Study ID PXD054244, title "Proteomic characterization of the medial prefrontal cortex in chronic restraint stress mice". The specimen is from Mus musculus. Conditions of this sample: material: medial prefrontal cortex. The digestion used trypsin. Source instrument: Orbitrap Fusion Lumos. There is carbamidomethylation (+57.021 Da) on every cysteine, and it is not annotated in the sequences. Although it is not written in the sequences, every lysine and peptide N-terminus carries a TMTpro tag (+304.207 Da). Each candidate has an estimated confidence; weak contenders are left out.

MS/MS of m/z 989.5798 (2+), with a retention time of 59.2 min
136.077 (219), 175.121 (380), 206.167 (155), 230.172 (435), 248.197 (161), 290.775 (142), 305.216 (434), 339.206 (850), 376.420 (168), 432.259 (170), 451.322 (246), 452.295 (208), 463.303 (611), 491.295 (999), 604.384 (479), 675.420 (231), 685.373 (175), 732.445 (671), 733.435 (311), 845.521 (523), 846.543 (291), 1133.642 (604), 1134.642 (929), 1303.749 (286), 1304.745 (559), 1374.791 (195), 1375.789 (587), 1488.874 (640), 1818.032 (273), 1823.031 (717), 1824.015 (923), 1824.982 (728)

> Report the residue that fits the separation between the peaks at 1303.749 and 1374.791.
Gap: 71.042 | Match: alanine (A) | Residue mass: 71.037

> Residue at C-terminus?
R (arginine).

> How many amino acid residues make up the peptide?
15 amino acid residues.

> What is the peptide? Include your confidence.
WLAGLPLQLSYLGSR
How sure: 99%
Next best: none close

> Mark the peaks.
136.08 imm(Y) | 175.12 y1 | 305.22 whole tag | 339.21 int PLQ | 432.26 y4 | 452.30 int LPLQ | 463.30 a1 | 491.30 b1 | 604.38 b2 | 675.42 b3 | 732.45 b4 | 845.52 b5 | 1133.64 y10 | 1303.75 y12 | 1374.79 y13